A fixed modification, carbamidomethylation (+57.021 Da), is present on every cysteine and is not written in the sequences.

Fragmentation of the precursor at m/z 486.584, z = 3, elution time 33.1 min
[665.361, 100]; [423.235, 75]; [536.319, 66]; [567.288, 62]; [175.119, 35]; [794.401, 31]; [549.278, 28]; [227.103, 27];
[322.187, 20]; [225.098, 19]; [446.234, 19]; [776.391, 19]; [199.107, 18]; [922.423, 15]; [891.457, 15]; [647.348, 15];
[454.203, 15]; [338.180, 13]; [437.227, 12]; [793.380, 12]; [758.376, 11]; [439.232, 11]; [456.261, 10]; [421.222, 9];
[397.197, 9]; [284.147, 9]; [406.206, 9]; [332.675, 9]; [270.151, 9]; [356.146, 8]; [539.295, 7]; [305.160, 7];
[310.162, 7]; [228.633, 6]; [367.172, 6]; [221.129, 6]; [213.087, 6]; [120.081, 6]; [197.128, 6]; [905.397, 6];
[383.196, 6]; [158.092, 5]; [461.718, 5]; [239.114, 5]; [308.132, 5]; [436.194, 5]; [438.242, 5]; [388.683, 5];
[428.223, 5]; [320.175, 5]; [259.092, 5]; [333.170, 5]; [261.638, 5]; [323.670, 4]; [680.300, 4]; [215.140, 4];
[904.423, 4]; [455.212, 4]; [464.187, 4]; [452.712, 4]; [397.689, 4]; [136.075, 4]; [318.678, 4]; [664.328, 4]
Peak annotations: 175.119: y1, 322.187: y2, 423.235: y3, 536.319: y4, 665.361: y5, 794.401: y6, 891.457: y7, 446.234: y7^2, 338.180: b3, 439.232: b4, 567.288: b5, 284.147: b5^2, 332.675: b6^2, 793.380: b7, 397.197: b7^2, 922.423: b8, 461.718: b8^2, 158.092: y1-NH3, 305.160: y2-NH3, 406.206: y3-NH3, 647.348: y5-H2O, 776.391: y6-H2O, 437.227: y7-H2O^2, 320.175: b3-H2O, 421.222: b4-H2O, 549.278: b5-H2O, 323.670: b6-H2O^2, 388.683: b7-NH3^2, 904.423: b8-H2O, 905.397: b8-NH3, 452.712: b8-H2O^2, 539.295: a5, 197.128: IT-H2O internal, 199.107: PE-CO internal, 215.140: IT internal, 225.098: SH internal, 227.103: PE internal, 239.114: HT internal, 259.092: EE internal, 356.146: PEE internal, 367.172: HTQ internal, 454.203: SHTQ internal, 120.081: imm F
First choice: ISHTQPEEITFR
Conf.: 99%
Elemental formula: C64H100N18O21; Bond coverage: 9 of 11; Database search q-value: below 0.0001; Protein match: NTR domain-containing protein (A0A8C4F0G1); Precursor neutral mass: 1456.730 Da; Residues the ladder does not order: I1-H3

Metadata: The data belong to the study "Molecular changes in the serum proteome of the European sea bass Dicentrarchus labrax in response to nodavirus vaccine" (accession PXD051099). organism=Dicentrarchus labrax. Recorded for this sample: material: blood serum. Digestion enzyme: trypsin. For these measurements the instrument was Orbitrap Exploris 480.